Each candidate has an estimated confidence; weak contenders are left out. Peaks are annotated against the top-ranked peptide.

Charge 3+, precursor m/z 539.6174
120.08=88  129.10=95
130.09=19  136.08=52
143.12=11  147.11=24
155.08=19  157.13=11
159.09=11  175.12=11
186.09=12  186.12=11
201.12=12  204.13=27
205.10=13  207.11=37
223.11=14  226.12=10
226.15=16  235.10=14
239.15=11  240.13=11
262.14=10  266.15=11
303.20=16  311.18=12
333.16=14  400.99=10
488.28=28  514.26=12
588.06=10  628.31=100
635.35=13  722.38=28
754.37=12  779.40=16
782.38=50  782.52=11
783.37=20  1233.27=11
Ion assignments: y1 147.11, y2 204.13, y3 303.20, y5 488.28, y6 635.35, y7 722.38, b4 514.26, b5 628.31, b7 782.38, y1-18 129.10, y1-17 130.09, y2-18 186.12, b2-17 239.15, b2-17(2+) 120.08, internal PG 155.08, internal GQ 186.09, internal IS 201.12, internal FG 205.10, internal FGQ 333.16
Rank 1: VREENPGISFGQVGK
Match confidence: 99%
PTMs: none; Formula: C70H113N21O23; Theoretical neutral mass: 1615.8318 Da; Mass error: -0.9 ppm; Matched intensity: 65%; Cleavages seen: 9 of 14; Measured neutral mass: 1615.830 Da

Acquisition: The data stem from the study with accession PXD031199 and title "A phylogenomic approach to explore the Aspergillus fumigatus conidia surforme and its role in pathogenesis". Sample details: material: conidial surface peptides (trypsin shaving); medium: potato dextrose agar. Cleaved with trypsin. Data acquired on Q Exactive HF.